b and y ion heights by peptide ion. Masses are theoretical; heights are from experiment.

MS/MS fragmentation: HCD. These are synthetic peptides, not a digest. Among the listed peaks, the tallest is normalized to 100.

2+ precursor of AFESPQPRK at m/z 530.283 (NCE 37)
147.113|5 (y1)
219.113|64 (b2)
303.214|1 (y2)
313.193|22 (y5++)
348.155|11 (b3)
356.709|19 (y6++)
400.267|30 (y3)
421.230|3 (y7++)
435.187|2 (b4)
494.764|6 (y8++)
528.325|9 (y4)
625.378|99 (y5)
712.410|91 (y6)
841.453|100 (y7)
913.453|1 (b8)
988.521|4 (y8)

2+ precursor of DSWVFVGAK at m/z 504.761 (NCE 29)
147.113|5 (y1)
203.066|14 (b2)
218.150|4 (y2)
275.171|22 (y3)
310.692|1 (y6++)
374.240|18 (y4)
389.146|13 (b3)
403.732|11 (y7++)
447.248|1 (y8++)
488.214|3 (b4)
521.308|77 (y5)
620.377|100 (y6)
635.282|1 (b5)
806.456|39 (y7)
893.488|1 (y8)

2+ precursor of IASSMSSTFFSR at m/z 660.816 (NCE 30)
175.119|4 (y1)
185.128|43 (b2)
262.151|4 (y2)
272.160|10 (b3)
359.193|4 (b4)
409.219|7 (y3)
481.724|2 (y8++)
490.233|1 (b5)
525.240|1 (y9++)
556.288|9 (y4)
568.756|1 (y10++)
604.274|2 (y11++)
657.336|13 (y5)
744.367|32 (y6)
831.400|100 (y7)
962.440|55 (y8)
1049.472|36 (y9)
1136.504|78 (y10)
1146.514|1 (b11)
1207.541|29 (y11)

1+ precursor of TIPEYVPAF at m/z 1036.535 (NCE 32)
166.086|1 (y1)
215.139|7 (b2)
237.123|8 (y2)
312.192|2 (b3)
334.176|100 (y3)
433.245|19 (y4)
441.234|5 (b4)
604.298|13 (b5)
703.366|11 (b6)
822.403|8 (y7)

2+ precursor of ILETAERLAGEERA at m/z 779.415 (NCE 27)
227.175|20 (b2)
246.156|29 (y2)
375.199|100 (y3)
451.246|37 (y8++)
561.263|10 (y5)
601.810|65 (y11++)
632.300|10 (y6)
666.331|8 (y12++)
722.873|7 (y13++)
734.891|35 (b13++)
745.384|11 (y7)
997.568|11 (b9)
1183.632|67 (b11)

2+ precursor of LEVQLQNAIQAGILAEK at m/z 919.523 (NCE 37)
147.113|13 (y1)
243.134|100 (b2)
276.155|13 (y2)
342.202|20 (b3)
347.193|30 (y3)
460.277|33 (y4)
470.261|12 (b4)
573.361|5 (y5)
583.345|6 (b5)
630.382|25 (y6)
701.419|23 (y7)
711.404|1 (b6)
829.478|14 (y8)
896.484|4 (b8)
942.562|12 (y9)
1013.599|9 (y10)
1127.642|9 (y11)
1255.700|7 (y12)
1368.785|4 (y13)